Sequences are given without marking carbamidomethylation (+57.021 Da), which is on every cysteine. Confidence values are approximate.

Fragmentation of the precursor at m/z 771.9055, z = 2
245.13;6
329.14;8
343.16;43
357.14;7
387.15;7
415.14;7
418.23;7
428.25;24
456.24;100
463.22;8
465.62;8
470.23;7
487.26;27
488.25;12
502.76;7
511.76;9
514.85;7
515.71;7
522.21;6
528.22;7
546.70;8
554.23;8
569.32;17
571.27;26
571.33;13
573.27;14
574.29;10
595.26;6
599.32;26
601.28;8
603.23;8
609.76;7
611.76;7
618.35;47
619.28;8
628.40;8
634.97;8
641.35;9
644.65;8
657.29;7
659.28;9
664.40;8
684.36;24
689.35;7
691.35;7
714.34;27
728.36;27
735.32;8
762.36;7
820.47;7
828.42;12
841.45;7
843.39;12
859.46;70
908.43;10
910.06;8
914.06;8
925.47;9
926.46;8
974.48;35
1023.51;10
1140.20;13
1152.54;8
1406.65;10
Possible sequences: {"IDNLIDPGSPFLEL": "strong, 85%", "other": "very weak, 15%"}
Mods: none
Elemental formula: C71H111N15O23
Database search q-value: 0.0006
Source protein: Methylcrotonoyl-CoA carboxylase beta chain, mitochondrial (MCCC2, Q9HCC0)
Residues: 87-100
Cleavage: one end was not made by the enzyme
Residues whose order the peaks leave open: I1-N3, P7-S9, P10-L14
Explained peaks: b3 at 343.16 | int(DPGS) at 357.14 | a4 at 428.25 | b4 at 456.24 | int(PFLE) at 487.26 | b5 at 569.32 | int(PGSPFL) at 599.32 | y5 at 618.35 | b6 at 684.36 | y8-H2O at 841.45 | y8 at 859.46 | b9-NH3 at 908.43 | b9 at 925.47 | y9 at 974.48 | b11-NH3 at 1152.54

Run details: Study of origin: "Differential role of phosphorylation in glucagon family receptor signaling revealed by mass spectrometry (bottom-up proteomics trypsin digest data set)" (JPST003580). Derived from Homo sapiens. The sample: strain: FreeStyle 293-F; material: cells; treatment: glucagon (1-29); dose: 1 µM; time: 10 min. Protease: trypsin.